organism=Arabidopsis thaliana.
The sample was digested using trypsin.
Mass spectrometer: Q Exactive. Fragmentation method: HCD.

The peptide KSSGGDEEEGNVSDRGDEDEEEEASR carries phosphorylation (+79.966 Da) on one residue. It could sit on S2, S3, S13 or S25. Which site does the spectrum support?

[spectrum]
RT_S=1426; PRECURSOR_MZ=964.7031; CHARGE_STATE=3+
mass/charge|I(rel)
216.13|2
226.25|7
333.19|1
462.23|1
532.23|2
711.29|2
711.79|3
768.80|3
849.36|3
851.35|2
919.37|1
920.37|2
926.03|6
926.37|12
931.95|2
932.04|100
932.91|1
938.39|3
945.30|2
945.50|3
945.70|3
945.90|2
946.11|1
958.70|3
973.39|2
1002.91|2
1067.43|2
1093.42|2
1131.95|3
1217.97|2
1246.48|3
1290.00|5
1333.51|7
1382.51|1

Modification at S13 explains b6 at 532.23 and b9 at 919.37; modification at S3 does not. The signal assigned to b2 at 216.13, b6 at 532.23 and b9 at 919.37 is compatible with S13 and not with S2. y12^2+ at 711.29, y13^2+ at 768.80 and y7 at 849.36: consistent with S13, not with S25. So it is S13: KSSGGDEEEGNVS(ph)DRGDEDEEEEASR.

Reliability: 0.99
Interpreted peaks: 333.19 = y3, 462.23 = y4, 849.36 = y7, 1093.42 = y9, 711.29 = y12^2+, 768.80 = y13^2+, 1382.51 = y25^2+, 216.13 = b2, 532.23 = b6, 919.37 = b9, 938.39 = y17-H3PO4^2+, 1002.91 = y18-H3PO4^2+, 1067.43 = y19-H3PO4^2+, 1131.95 = y20-H3PO4^2+, 1217.97 = y22-H3PO4^2+, 1246.48 = y23-H3PO4^2+, 1290.00 = y24-H3PO4^2+, 1333.51 = y25-H3PO4^2+, 851.35 = b17-H3PO4^2+, 973.39 = b19-H3PO4^2+, 932.04 = parent-H3PO4^3+, 958.70 = parent-H2O^3+, 711.79 = y12^2+ iso1